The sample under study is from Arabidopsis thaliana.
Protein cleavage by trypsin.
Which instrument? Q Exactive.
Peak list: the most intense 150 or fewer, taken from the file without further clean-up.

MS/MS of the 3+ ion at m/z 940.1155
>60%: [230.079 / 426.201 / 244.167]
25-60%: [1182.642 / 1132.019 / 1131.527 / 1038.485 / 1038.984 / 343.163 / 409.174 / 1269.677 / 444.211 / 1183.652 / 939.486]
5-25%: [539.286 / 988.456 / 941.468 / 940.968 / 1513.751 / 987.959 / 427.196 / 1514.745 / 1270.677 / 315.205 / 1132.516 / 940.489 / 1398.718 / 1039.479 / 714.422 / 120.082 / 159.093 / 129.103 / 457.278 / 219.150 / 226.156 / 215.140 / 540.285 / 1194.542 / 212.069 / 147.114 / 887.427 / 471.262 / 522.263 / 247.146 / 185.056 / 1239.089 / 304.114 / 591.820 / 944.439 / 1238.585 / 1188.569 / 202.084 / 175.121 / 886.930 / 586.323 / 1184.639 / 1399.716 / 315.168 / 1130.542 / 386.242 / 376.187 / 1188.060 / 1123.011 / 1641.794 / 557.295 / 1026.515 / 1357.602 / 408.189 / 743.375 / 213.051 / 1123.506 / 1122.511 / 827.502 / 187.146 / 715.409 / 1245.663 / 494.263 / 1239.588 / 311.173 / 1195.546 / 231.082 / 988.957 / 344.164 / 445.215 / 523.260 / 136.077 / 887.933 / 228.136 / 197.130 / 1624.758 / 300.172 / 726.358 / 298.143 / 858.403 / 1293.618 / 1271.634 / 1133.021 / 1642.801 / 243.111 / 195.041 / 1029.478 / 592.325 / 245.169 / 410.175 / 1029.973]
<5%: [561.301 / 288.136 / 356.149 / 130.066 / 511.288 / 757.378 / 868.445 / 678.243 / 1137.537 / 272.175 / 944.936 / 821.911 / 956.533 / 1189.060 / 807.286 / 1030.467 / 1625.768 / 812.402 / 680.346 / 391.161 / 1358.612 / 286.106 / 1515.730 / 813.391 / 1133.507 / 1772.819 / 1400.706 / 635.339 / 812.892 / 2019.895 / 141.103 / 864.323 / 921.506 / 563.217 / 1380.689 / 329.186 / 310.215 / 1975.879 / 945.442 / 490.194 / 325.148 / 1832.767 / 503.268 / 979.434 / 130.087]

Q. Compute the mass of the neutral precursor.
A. Evaluating 3 × (m/z − 1.00728) gives 2817.325 Da.

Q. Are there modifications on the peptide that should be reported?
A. None.

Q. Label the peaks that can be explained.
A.
147.114 → y1+ +K
244.167 → y2+ +P
315.205 → y3+ +A
386.242 → y4+ +A
457.278 → y5+ +A
586.323 → y6+ +E
714.422 → y7+ +K
827.502 → y8+ +I
956.533 → y9+ +E
1182.642 → y11+ +PE
591.820 → y11++
1269.677 → y12+ +S
635.339 → y12++
1398.718 → y13+ +E
1513.751 → y14+ +D
757.378 → y14++
1641.794 → y15+ +Q
886.930 → y16++ +M
944.439 → y17++ +D
987.959 → y18++ +S
1038.485 → y19++ +T
1131.527 → y20++ +W
1188.060 → y21++ +L
1238.585 → y22++ +T
230.079 → b2+ +DN
343.163 → b3+ +L
444.211 → b4+ +T
557.295 → b5+ +L
743.375 → b6+ +W
129.103 → y1-H2O+
130.087 → y1-NH3+
226.156 → y2-H2O+
1380.689 → y13-H2O+
1624.758 → y15-NH3+
812.402 → y15-H2O++
812.892 → y15-NH3++
979.434 → y18-NH3++
1029.478 → y19-H2O++
1122.511 → y20-H2O++
212.069 → b2-H2O+
213.051 → b2-NH3+
325.148 → b3-H2O+
426.201 → b4-H2O+
539.286 → b5-H2O+
726.358 → b6-NH3+
202.084 → a2+
315.168 → a3+
187.146 → int LT-CO
197.130 → int LT-H2O
215.140 → int LT
228.136 → int NL
272.175 → int LW-CO
286.106 → int TSD-H2O
288.136 → int WT
300.172 → int LW
304.114 → int TSD
311.173 → int AAAP
329.186 → int NLT
356.149 → int PEE
490.194 → int WTSD
159.093 → imm(W)
231.082 → b2+ M+1
245.169 → y2+ M+1
344.164 → b3+ M+1
445.215 → b4+ M+1
540.285 → b5-H2O+ M+1
592.325 → y11++ M+1
813.391 → y15-NH3++ M+1
887.427 → y16++ M+1
887.933 → y16++ M+2
944.936 → y17++ M+1
945.442 → y17++ M+2
988.456 → y18++ M+1
988.957 → y18++ M+2
1029.973 → y19-H2O++ M+1
1030.467 → y19-H2O++ M+2
1038.984 → y19++ M+1
1039.479 → y19++ M+2
1123.011 → y20-H2O++ M+1
1123.506 → y20-H2O++ M+2
1132.019 → y20++ M+1
1132.516 → y20++ M+2
1133.021 → y20++ M+3
1183.652 → y11+ M+1
1188.569 → y21++ M+1
1239.089 → y22++ M+1
1239.588 → y22++ M+2
1270.677 → y12+ M+1
1399.716 → y13+ M+1
1514.745 → y14+ M+1
1625.768 → y15-NH3+ M+1
1642.801 → y15+ M+1

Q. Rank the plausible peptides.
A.
1) DNLTLWTSDMQDESPEEIKEAAAPK - 99%